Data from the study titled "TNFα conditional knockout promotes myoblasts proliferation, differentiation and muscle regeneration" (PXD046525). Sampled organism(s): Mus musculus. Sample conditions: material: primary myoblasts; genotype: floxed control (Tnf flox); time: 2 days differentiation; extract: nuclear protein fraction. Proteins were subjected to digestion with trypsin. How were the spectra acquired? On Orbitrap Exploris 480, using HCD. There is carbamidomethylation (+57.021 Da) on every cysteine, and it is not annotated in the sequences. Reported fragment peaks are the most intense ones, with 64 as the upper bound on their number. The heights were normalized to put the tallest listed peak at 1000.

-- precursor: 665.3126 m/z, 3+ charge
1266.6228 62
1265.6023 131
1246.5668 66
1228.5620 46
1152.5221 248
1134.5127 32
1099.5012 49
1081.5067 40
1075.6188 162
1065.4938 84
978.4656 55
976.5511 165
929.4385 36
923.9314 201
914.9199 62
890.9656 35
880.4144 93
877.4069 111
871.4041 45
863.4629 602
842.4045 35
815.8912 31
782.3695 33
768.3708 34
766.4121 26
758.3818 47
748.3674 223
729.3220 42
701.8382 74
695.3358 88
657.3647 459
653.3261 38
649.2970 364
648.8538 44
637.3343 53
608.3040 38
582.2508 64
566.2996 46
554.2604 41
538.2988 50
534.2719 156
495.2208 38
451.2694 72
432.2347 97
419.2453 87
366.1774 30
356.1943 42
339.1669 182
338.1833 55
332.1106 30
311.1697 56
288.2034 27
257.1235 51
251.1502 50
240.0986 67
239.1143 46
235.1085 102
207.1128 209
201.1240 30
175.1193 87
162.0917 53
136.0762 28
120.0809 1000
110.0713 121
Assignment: FSEDLHLSSTEVDDMIR (0.99)
Modified residues: none
Elemental formula: C84H132N22O32S
Calculated mass: 1992.9099 Da
Matched intensity: 61%
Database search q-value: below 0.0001
From protein: Exocyst complex component 6B (Exoc6b, A6H5Z3)
Residues: 510-526
Organism: Mus musculus
Precursor neutral mass: 1992.916 Da
Stretches of unproven order: none
Assignments: 120.0809 (imm. F) | 649.2970 (y5) | 1152.5221 (y10) | 748.3674 (y6) | 207.1128 (a2) | 923.9314 (y16++) | 534.2719 (y4) | 1265.6023 (y11) | 110.0713 (imm. H) | 877.4069 (y7) | 235.1085 (b2) | 880.4144 (y15++) | 419.2453 (y3) | 175.1193 (y1) | 1065.4938 (y9) | 701.8382 (y12++) | 451.2694 (LHLS internal) | 1246.5668 (b11) | 914.9199 (y16-H2O++) | 338.1833 (HLS internal) | 978.4656 (y8) | 251.1502 (LH internal) | 1099.5012 (b10-H2O) | 758.3818 (y13++) | 1228.5620 (b11-H2O) | 871.4041 (y15-H2O++) | 729.3220 (b6) | 495.2208 (EDLH internal) | 929.4385 (b8) | 842.4045 (b7) | 1134.5127 (y10-H2O) | 815.8912 (y14++) | 332.1106 (SED internal) | 201.1240 (LS internal) | 366.1774 (y6-NH3++) | 288.2034 (y2)